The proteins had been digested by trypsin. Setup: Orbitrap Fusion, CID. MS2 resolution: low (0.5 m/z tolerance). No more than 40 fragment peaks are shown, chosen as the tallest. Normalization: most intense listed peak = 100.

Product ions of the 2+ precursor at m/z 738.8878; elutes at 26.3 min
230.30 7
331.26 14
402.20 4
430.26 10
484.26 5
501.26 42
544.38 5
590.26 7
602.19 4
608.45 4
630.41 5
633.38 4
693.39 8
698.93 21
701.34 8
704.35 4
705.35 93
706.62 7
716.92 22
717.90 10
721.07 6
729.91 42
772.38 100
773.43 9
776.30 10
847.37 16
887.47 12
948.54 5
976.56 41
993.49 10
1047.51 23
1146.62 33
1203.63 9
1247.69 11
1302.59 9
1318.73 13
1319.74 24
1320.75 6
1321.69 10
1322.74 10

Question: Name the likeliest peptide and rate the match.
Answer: [+229.1629]-TVC[+57.0215]DAAEK[+42.0106]GVR (confidence 99%)

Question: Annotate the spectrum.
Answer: 331.26 is y3 or b1, 402.20 is a2, 430.26 is b2, 484.26 is y4-NH3, 501.26 is y4, 590.26 is b3, 630.41 is y5, 701.34 is y6, 705.35 is b4, 729.91 is parent-H2O++, 772.38 is y7, 773.43 is y7 isotope, 776.30 is b5, 847.37 is b6, 887.47 is y8, 948.54 is a7, 976.56 is b7, 1047.51 is y9, 1146.62 is y10 or b8, 1203.63 is b9, 1302.59 is b10

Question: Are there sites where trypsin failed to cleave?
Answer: Missed cleavages: none.